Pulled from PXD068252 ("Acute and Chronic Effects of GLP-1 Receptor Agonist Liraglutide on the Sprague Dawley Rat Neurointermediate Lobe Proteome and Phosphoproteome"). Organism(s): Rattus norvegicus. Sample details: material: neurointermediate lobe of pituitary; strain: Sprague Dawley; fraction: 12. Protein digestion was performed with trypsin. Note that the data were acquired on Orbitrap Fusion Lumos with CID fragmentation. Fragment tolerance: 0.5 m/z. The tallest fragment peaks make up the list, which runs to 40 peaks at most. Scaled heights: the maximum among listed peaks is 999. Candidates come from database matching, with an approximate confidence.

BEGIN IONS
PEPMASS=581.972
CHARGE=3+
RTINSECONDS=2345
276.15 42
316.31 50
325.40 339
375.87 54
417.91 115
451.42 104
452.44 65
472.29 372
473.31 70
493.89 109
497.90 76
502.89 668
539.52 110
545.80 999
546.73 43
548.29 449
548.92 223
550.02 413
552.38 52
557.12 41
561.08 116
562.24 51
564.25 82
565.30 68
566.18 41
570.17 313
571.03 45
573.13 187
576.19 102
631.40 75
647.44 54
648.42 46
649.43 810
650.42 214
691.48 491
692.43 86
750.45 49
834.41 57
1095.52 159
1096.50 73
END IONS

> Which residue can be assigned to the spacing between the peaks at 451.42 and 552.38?
Observed 100.96, residue mass 101.05, matched to threonine (T).

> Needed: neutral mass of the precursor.
Evaluating 3 × (m/z − 1.00728) gives 1742.894 Da.

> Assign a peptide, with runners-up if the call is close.
[+304.2071]-GSAGPC[+57.0215]C[+57.0215]TPTK[+304.2071] (almost certain, 99%)

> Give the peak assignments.
y3 at 649.43, b8^2 at 548.29, y3^2 at 325.40, y3 13C at 650.42, b8 at 1095.52, b6^2 at 417.91, b8-H2O^2 at 539.52, y1 at 451.42, parent-H2O^3 at 576.19, b7^2 at 497.90, y3-H2O at 631.40, b8 13C at 1096.50, b6 at 834.41, y4^2 at 375.87, b10^2 at 647.44, y2 at 552.38, y4 at 750.45

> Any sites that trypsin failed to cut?
None present.

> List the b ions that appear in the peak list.
b6, b7, b8 and b10.

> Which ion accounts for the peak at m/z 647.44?
The ion observed at m/z 647.44 is b10^2. It represents the first 10 residues (GSAGPCCTPT), charge 2+.